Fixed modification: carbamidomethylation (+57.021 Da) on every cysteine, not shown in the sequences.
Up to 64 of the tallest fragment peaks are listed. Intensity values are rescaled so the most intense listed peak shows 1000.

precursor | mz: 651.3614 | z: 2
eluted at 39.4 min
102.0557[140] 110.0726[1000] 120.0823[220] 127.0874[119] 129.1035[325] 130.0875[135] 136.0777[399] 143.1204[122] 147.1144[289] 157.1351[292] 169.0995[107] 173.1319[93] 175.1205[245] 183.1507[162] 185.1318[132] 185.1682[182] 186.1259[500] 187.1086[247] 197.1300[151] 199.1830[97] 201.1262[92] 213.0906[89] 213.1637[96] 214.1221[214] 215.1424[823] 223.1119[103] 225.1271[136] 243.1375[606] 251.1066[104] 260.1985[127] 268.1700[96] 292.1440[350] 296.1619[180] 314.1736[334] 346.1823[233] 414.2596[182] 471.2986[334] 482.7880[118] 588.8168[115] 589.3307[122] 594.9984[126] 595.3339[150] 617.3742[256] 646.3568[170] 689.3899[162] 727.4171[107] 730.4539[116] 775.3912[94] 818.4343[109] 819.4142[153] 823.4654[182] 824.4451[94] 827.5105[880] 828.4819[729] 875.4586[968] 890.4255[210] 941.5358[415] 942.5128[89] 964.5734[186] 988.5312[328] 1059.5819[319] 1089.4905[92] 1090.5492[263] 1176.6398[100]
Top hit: ELALGENSEVLK, probability 0.99
Precursor error: +16.0 ppm
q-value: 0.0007
Source protein: Aspartate aminotransferase, mitochondrial (GOT2, P00505)
Position in protein: 111-122
Peptide ends: one end was not made by the enzyme
Explained peaks:
a1+	102.0557
y1-H2O+	129.1035
y1-NH3+	130.0875
y1+	147.1144
a2+	215.1424
b2-H2O+	225.1271
b2+	243.1375
y2+	260.1985
b3-H2O+	296.1619
b3+	314.1736
y6+	689.3899
y7+	818.4343
y8+	875.4586
y9+	988.5312
y10+	1059.5819

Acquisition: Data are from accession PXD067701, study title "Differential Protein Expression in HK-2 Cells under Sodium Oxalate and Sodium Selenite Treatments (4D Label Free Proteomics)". This one is from Homo sapiens. Conditions of this sample: strain: HK-2; material: cells. The digest was prepared with trypsin. Instrument and fragmentation method: Q Exactive, HCD.